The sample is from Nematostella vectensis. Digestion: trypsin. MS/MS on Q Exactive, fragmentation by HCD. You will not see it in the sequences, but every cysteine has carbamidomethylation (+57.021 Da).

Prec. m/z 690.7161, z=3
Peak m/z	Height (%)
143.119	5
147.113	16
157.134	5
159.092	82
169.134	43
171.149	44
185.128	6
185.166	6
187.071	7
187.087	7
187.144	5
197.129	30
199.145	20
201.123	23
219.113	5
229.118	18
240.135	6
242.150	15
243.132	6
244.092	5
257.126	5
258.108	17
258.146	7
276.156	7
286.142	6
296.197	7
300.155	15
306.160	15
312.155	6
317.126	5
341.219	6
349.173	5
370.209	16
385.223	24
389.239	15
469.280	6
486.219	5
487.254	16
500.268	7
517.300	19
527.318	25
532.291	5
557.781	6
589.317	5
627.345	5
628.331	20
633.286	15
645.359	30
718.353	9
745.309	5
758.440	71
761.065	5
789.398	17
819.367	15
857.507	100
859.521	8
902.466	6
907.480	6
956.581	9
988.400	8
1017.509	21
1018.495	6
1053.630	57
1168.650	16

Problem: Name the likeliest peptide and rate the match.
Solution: VVWFGEALDPVVLQQIEK
Chance of being right: 0.99

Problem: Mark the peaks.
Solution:
m/z 147.11: y1
m/z 276.16: y2
m/z 389.24: y3
m/z 517.30: y4
m/z 645.36: y5
m/z 758.44: y6
m/z 857.51: y7
m/z 956.58: y8
m/z 1053.63: y9
m/z 527.32: y9++
m/z 1168.65: y10
m/z 199.15: b2
m/z 385.22: b3
m/z 532.29: b4
m/z 589.32: b5
m/z 718.35: b6
m/z 789.40: b7
m/z 902.47: b8
m/z 1017.51: b9
m/z 258.15: y2-H2O
m/z 500.27: y4-NH3
m/z 627.35: y5-H2O
m/z 628.33: y5-NH3
m/z 171.15: a2
m/z 157.13: int. AL-CO
m/z 169.13: int. PV-CO
m/z 185.13: int. AL
m/z 187.07: int. GE
m/z 197.13: int. PV
m/z 201.12: int. LD-CO
m/z 229.12: int. LD
m/z 242.15: int. LQ
m/z 243.13: int. IE
m/z 257.13: int. QQ
m/z 258.11: int. GEA
m/z 296.20: int. PVV
m/z 300.16: int. ALD
m/z 312.16: int. DPV
m/z 341.22: int. VLQ
m/z 370.21: int. LQQ
m/z 469.28: int. VLQQ
m/z 159.09: Imm-W

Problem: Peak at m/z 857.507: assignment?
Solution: m/z 857.507 = y7; the last 7 residues (VLQQIEK), charge 1+.

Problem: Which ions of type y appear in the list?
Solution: y1, y2, y3, y4, y5, y6, y7, y8, y9 and y10.

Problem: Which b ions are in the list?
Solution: b2, b3, b4, b5, b6, b7, b8 and b9.

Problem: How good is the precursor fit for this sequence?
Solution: Compared with the calculated m/z (690.7139), the error amounts to +3.3 ppm.